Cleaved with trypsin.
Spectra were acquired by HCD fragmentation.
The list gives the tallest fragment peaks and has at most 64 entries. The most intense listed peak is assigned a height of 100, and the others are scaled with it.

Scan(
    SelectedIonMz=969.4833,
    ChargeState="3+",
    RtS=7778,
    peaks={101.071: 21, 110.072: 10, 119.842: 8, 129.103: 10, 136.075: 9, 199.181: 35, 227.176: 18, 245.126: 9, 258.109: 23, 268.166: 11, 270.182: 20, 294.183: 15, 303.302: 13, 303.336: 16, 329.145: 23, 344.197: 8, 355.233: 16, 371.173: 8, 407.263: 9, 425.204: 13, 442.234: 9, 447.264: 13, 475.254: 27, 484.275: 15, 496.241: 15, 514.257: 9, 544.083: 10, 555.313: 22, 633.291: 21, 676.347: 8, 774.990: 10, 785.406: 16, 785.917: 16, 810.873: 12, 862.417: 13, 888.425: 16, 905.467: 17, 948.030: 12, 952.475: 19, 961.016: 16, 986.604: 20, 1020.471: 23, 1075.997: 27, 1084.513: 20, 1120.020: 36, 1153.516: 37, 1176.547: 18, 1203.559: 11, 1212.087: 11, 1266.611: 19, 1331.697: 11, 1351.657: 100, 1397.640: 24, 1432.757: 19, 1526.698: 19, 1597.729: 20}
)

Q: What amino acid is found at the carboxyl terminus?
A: That is lysine (K).

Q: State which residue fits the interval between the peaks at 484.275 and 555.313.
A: Here the gap is 71.038, a match for alanine (A) with its residue mass of 71.037.

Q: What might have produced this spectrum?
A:
1. LIQEALAQGNASLAEMIYQTQHSFDK	secure

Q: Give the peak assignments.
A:
imm(Q) 101.071
imm(H) 110.072
y1-H2O 129.103
imm(Y) 136.075
a2 199.181
b2 227.176
QE internal 258.109
QEA internal 329.145
b3 355.233
b4 484.275
y4 496.241
b5 555.313
y5 633.291
y7 862.417
y18^2 1020.471
y19-NH3^2 1075.997
y19^2 1084.513
y20^2 1120.020
y9 1153.516
y21^2 1176.547
y22-NH3^2 1203.559
y22^2 1212.087
y10 1266.611
y11 1397.640
y12 1526.698
y13 1597.729

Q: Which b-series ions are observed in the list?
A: b2, b3, b4 and b5.

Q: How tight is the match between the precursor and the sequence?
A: The m/z calculates to 969.4833, so the error is 0.0 ppm.

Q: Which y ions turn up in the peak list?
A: y4, y5, y7, y9, y10, y11, y12, y13, y18, y19, y20, y21 and y22.